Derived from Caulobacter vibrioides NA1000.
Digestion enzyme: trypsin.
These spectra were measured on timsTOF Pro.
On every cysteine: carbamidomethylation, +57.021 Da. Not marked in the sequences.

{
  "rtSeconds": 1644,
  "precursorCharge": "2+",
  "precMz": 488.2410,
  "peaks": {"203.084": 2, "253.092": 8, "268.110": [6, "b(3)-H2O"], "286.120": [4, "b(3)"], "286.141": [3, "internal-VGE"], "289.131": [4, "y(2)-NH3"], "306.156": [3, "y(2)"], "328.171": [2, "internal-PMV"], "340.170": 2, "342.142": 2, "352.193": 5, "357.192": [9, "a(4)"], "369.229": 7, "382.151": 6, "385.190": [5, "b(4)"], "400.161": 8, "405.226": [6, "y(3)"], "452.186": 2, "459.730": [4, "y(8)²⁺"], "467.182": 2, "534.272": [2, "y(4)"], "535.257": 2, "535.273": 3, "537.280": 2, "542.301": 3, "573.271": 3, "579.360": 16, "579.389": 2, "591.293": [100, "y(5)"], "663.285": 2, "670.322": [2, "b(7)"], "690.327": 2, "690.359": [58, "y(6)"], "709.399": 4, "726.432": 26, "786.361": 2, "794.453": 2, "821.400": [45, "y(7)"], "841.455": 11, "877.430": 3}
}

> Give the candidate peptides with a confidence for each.
- GPMVGEVMR (prob. 0.99)

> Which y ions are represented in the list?
y2, y3, y4, y5, y6, y7 and y8.

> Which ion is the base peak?
Ion y(5) is the peak at m/z 591.293: the last 5 residues (GEVMR), charge 1+.

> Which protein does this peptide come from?
Poly(A) polymerase/tRNA-nucleotidyltransferase (CCNA_00413, A0A0H3C6S6), residues 378 to 386.